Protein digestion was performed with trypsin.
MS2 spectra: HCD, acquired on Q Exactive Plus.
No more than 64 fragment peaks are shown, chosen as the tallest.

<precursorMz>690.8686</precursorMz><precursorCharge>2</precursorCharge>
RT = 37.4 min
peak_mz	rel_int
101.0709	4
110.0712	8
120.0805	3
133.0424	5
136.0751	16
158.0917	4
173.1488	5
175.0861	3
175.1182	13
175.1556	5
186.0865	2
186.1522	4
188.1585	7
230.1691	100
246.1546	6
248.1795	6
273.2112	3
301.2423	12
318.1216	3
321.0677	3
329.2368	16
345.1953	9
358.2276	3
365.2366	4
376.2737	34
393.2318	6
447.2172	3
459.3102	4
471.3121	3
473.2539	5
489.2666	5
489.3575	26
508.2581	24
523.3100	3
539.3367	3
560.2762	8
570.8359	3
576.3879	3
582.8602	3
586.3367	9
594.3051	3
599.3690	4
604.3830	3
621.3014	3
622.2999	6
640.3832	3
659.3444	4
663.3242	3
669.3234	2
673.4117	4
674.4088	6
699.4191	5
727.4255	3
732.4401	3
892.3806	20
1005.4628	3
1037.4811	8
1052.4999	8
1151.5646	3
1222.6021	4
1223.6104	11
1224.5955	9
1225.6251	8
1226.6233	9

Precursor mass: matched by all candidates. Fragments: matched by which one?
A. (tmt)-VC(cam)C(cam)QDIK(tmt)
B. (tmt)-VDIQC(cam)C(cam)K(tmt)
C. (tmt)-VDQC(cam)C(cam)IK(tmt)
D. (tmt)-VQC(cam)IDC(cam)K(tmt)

(A)
Ion types: b and y; matched: 9 for A, 4 for B, 6 for C and 4 for D.

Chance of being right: 0.99
Peak assignments: 230.1691: intact tag; 376.2737: y1; 489.3575: y2; 892.3806: b5; 329.2368: b1; 301.2423: a1; 1052.4999: y6; 133.0424: C(cam) immonium; 489.2666: b2; 101.0709: Q immonium; 621.3014: a3; 1005.4628: b6; 604.3830: y3; 732.4401: y4